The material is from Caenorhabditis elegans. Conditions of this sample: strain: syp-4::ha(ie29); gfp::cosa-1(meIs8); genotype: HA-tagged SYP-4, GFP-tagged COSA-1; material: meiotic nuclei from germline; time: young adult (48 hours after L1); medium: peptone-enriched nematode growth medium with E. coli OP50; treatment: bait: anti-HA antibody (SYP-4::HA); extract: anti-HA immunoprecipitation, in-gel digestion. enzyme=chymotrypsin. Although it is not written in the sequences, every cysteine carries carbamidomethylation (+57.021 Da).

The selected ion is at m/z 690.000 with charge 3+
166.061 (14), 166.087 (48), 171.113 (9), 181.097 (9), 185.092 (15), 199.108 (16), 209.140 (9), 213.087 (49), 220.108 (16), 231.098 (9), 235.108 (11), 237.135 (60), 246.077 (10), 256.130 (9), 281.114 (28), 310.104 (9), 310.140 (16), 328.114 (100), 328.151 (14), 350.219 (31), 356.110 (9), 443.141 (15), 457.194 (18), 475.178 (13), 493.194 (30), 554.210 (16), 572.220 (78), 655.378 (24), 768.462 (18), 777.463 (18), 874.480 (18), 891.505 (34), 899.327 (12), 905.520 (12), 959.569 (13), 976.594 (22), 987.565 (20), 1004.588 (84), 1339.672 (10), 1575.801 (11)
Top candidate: VHLKEGINLPTEEDPDDF 90%
Mods: none
Elemental formula: C91H138N22O33
Calculated mass: 2066.9797 Da
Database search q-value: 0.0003
Protein: Kynurenine--oxoglutarate transaminase (nkat-3, Q8MP09)
Species: Caenorhabditis elegans
Precursor neutral mass: 2066.978 Da
Peak labels:
y1 166.087
y2 281.114
y4 493.194
b2 237.135
b3 350.219
b7 777.463
b8 891.505
b9 1004.588
b14 1575.801
y4-H2O 475.178
b8-NH3 874.480
b9-NH3 987.565
a2 209.140
a9 976.594
int. GI 171.113
int. PT-H2O 181.097
int. DP-CO 185.092
int. PT 199.108
int. DP 213.087
int. TE 231.098
int. PTE-H2O 310.140
int. DPD 328.114
int. PTE 328.151
int. DPDD 443.141
int. PTEE 457.194
int. PTEED 572.220